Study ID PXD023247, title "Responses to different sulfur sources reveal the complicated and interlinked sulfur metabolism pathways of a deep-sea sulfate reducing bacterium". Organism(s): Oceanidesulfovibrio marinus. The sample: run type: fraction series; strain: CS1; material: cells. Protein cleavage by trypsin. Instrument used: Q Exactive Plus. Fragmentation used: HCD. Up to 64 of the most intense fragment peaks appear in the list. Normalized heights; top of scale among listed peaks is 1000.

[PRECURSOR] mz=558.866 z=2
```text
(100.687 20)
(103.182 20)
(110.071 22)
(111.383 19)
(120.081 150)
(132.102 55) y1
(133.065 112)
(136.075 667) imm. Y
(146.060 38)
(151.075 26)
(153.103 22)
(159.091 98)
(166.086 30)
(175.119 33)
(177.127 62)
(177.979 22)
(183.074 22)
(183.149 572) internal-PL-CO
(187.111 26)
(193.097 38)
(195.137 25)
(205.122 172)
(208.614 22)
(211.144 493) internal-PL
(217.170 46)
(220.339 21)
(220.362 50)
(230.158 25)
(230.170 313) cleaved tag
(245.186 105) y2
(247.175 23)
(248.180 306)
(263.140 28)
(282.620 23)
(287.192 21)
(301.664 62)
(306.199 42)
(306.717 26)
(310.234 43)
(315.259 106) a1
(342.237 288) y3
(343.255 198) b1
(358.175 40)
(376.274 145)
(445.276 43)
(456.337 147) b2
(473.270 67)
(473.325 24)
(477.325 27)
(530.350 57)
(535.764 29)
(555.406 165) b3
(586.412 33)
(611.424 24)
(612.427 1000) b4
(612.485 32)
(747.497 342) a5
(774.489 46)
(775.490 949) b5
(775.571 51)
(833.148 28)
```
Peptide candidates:
  [+229.1629]-ILVGYPLL | almost certain, 99%
Explained intensity: 70%; Backbone bonds with an ion: 7 of 7; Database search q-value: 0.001; Residues the ladder does not order: none